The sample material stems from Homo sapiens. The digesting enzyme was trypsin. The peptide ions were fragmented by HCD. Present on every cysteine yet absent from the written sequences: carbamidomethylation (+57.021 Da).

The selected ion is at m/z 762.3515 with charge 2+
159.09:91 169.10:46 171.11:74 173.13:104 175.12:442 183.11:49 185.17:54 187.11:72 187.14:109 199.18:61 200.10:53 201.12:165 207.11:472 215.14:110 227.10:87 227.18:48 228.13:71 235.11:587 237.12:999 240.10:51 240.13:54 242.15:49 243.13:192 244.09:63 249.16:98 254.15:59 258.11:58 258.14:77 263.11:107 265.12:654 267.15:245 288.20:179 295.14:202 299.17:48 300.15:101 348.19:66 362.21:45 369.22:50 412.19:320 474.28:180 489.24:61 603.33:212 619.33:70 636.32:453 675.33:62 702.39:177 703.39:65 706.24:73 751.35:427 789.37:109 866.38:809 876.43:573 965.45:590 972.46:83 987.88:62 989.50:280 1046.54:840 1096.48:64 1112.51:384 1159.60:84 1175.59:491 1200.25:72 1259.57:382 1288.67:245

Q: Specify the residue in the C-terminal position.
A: R, arginine.

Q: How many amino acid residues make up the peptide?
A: 11 residues long.

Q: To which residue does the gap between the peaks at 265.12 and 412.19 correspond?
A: Taking the difference yields 147.07, in agreement with phenylalanine (F), residue mass 147.07.

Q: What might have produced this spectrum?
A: TYFFVN[Deamidated]DQFWR
Reliability: confident
Not ruled out: none

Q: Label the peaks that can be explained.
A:
immonium W	159.09
y1	175.12
a2	237.12
internal DQ	244.09
b2	265.12
internal FF-CO	267.15
internal FF	295.14
b3	412.19
y4	636.32
y5	751.35
y6	866.38
y7	965.45
y8	1112.51

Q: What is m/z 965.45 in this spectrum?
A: m/z 965.45 is assigned as y7, that is, the last 7 residues (VNDQFWR), charge 1+.

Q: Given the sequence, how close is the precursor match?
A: Referenced to the computed m/z of 762.3513, the error is +0.2 ppm.